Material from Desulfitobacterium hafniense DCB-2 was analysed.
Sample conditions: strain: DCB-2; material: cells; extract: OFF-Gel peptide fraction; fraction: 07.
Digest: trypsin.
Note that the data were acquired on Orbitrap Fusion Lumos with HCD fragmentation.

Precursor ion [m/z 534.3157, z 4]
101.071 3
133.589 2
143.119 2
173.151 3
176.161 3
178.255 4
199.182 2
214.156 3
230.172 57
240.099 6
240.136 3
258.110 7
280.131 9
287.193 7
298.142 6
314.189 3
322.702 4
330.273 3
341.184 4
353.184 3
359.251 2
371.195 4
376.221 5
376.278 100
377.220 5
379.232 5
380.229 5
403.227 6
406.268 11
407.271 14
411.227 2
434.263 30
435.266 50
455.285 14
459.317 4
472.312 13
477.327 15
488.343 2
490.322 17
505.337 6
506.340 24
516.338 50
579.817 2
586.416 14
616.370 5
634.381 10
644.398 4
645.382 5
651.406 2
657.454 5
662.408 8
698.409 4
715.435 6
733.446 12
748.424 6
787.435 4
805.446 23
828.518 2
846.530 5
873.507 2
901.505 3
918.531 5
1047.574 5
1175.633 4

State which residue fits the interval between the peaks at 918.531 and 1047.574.
Delta = 129.043; match: glutamate (E) (residue mass 129.043).

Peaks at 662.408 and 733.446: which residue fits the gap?
Subtraction gives 71.038, which matches the residue mass of alanine (A) (71.037).

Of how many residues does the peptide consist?
Residue count: 16.

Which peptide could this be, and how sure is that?
[+229.1629]-GFVTNGLEQIIAQGTK[+229.1629] (almost certain, 99%)

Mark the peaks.
101.071 (Q immonium), 230.172 (cleaved tag), 240.099 (int(EQ-H2O)), 258.110 (int(EQ)), 287.193 (b1), 322.702 (y4-H2O++), 353.184 (int(LEQ-H2O)), 359.251 (y1-NH3), 371.195 (int(LEQ)), 376.278 (y1), 406.268 (a2), 434.263 (b2), 459.317 (y2-H2O), 477.327 (y2), 505.337 (a3), 516.338 (y3-H2O), 616.370 (b4-H2O), 634.381 (b4), 644.398 (y4-H2O), 645.382 (y4-NH3), 662.408 (y4), 715.435 (y5-H2O), 733.446 (y5), 748.424 (b5), 787.435 (b6-H2O), 805.446 (b6), 828.518 (y6-H2O), 846.530 (y6), 901.505 (b7-NH3), 918.531 (b7), 1047.574 (b8), 1175.633 (b9)

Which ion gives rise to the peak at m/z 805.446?
m/z 805.446 corresponds to b6, i.e. the first 6 residues (GFVTNG), charge 1+.

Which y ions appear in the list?
y1, y2, y4, y5 and y6.

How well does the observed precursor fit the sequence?
Expected m/z 534.3123; deviation +6.4 ppm.